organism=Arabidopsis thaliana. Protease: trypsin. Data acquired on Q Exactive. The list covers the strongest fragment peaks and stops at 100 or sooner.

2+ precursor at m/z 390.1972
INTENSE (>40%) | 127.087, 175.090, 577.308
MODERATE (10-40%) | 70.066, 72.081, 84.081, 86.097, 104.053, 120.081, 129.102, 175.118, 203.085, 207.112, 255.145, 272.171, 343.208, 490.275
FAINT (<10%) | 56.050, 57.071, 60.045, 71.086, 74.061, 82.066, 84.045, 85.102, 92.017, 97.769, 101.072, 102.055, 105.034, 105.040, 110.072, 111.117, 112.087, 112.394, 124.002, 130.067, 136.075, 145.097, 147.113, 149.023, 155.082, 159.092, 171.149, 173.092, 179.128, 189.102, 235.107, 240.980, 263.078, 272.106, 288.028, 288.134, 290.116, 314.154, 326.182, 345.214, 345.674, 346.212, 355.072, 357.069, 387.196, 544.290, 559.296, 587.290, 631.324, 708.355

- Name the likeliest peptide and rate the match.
  AMSFAPR, probability 99%

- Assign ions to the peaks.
  imm S at 60.05 | imm P at 70.07 | imm M at 104.05 | imm R-NH3 at 112.09 | imm F at 120.08 | a2 at 175.09 | y1 at 175.12 | b2 at 203.09 | int(SF-CO) at 207.11 | int(SF) at 235.11 | y2-NH3 at 255.15 | b3-H2O at 272.11 | y2 at 272.17 | b3 at 290.12 | y3-NH3 at 326.18 | y3 at 343.21 | y6-H2O 2+ at 345.67 | y4 at 490.28 | y5-H2O at 559.30 | y5 at 577.31 | y6 at 708.36

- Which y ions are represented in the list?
  y1, y2, y3, y4, y5 and y6.

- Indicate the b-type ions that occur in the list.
  b2 and b3.